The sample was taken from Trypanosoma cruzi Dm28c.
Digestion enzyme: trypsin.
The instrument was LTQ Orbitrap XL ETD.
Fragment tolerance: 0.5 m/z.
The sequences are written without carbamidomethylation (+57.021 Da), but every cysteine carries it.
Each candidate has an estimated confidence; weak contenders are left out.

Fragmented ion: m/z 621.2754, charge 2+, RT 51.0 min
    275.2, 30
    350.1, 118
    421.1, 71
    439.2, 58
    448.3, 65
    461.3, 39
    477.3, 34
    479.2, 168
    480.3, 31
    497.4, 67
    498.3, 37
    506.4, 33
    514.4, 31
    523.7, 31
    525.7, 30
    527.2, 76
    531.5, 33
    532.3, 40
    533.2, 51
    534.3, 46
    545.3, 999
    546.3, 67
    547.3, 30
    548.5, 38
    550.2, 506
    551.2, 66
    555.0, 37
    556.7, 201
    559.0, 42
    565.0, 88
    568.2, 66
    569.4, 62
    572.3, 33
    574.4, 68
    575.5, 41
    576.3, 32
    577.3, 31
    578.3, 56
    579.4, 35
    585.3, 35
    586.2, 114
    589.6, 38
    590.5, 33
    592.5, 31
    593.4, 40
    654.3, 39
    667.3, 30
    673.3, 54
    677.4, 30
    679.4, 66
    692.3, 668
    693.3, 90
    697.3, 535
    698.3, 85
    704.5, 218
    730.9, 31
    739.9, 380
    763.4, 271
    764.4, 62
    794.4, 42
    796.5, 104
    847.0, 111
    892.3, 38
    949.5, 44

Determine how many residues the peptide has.
Length: 11 residues.

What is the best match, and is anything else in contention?
[Acetyl]-SYGEAFPTGDR (confidence 0.99)

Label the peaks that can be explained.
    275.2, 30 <b2-H2O>
    350.1, 118 <b3>
    421.1, 71 <n/a>
    439.2, 58 <n/a>
    448.3, 65 <y4>
    461.3, 39 <b4-H2O>
    477.3, 34 <n/a>
    479.2, 168 <b4>
    480.3, 31 <b4 isotope>
    497.4, 67 <n/a>
    498.3, 37 <n/a>
    506.4, 33 <n/a>
    514.4, 31 <n/a>
    523.7, 31 <n/a>
    525.7, 30 <n/a>
    527.2, 76 <y5-H2O>
    531.5, 33 <n/a>
    532.3, 40 <b5-H2O>
    533.2, 51 <n/a>
    534.3, 46 <n/a>
    545.3, 999 <y5>
    546.3, 67 <y5 isotope>
    547.3, 30 <n/a>
    548.5, 38 <n/a>
    550.2, 506 <b5>
    551.2, 66 <b5 isotope>
    555.0, 37 <n/a>
    556.7, 201 <y10 2+>
    559.0, 42 <n/a>
    565.0, 88 <n/a>
    568.2, 66 <n/a>
    569.4, 62 <n/a>
    572.3, 33 <n/a>
    574.4, 68 <n/a>
    575.5, 41 <n/a>
    576.3, 32 <n/a>
    577.3, 31 <n/a>
    578.3, 56 <n/a>
    579.4, 35 <n/a>
    585.3, 35 <n/a>
    586.2, 114 <n/a>
    589.6, 38 <n/a>
    590.5, 33 <n/a>
    592.5, 31 <n/a>
    593.4, 40 <n/a>
    654.3, 39 <n/a>
    667.3, 30 <n/a>
    673.3, 54 <n/a>
    677.4, 30 <n/a>
    679.4, 66 <n/a>
    692.3, 668 <y6>
    693.3, 90 <y6 isotope>
    697.3, 535 <b6>
    698.3, 85 <b6 isotope>
    704.5, 218 <n/a>
    730.9, 31 <n/a>
    739.9, 380 <n/a>
    763.4, 271 <y7>
    764.4, 62 <y7 isotope>
    794.4, 42 <b7>
    796.5, 104 <n/a>
    847.0, 111 <n/a>
    892.3, 38 <y8>
    949.5, 44 <y9>

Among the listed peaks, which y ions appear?
y4, y5, y6, y7, y8, y9 and y10.

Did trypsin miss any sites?
No site was missed.